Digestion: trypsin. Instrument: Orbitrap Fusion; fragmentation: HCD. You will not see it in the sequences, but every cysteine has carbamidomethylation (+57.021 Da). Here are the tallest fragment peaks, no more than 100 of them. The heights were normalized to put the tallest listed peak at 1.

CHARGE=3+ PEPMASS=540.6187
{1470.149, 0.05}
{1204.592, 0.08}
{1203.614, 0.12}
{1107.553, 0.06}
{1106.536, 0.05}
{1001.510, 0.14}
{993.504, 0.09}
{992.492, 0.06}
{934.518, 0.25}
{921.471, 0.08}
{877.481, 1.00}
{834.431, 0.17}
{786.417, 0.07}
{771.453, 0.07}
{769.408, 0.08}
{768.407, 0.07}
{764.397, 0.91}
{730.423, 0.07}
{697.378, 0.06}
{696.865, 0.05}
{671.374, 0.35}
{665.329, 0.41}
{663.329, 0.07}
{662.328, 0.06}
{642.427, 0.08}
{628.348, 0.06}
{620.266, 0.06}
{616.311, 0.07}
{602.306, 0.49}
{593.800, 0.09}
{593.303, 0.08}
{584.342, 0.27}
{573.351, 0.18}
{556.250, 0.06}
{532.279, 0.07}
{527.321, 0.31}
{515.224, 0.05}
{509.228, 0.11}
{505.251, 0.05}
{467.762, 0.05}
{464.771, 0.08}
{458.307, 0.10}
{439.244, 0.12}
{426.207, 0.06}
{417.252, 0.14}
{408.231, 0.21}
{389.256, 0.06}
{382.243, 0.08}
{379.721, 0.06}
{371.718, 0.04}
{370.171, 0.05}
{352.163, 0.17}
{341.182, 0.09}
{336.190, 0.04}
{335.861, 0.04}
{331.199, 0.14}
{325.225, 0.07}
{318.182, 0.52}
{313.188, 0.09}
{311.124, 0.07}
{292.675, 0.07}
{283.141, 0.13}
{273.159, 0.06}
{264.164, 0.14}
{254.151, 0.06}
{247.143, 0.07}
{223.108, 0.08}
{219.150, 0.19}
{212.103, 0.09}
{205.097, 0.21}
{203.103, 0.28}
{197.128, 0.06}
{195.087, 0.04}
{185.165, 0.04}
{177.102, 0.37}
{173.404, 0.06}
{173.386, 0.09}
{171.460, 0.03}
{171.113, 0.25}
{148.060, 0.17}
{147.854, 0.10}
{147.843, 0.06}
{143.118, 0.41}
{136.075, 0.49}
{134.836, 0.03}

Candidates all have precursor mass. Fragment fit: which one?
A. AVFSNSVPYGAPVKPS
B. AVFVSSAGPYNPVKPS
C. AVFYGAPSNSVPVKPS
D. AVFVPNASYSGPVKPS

Which one? D, AVFVPNASYSGPVKPS.

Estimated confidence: confident, 99%
Fragment assignments:
mz,ion
203.103,y2
331.199,y3
527.321,y5
264.164,y5²⁺
584.342,y6
292.675,y6²⁺
671.374,y7
336.190,y7²⁺
834.431,y8
921.471,y9
1203.614,y12
602.306,y12²⁺
171.113,b2
318.182,b3
417.252,b4
628.348,b6
786.417,b8
313.188,y3-H2O
593.303,y12-H2O²⁺
768.407,b8-H2O
143.118,a2
389.256,a4
254.151,internal-GPV
283.141,internal-PNA
325.225,internal-PVK
341.182,internal-SGPV
370.171,internal-PNAS
382.243,internal-GPVK
620.266,internal-PNASYS
136.075,immonium Y
593.800,y12-H2O²⁺ M+1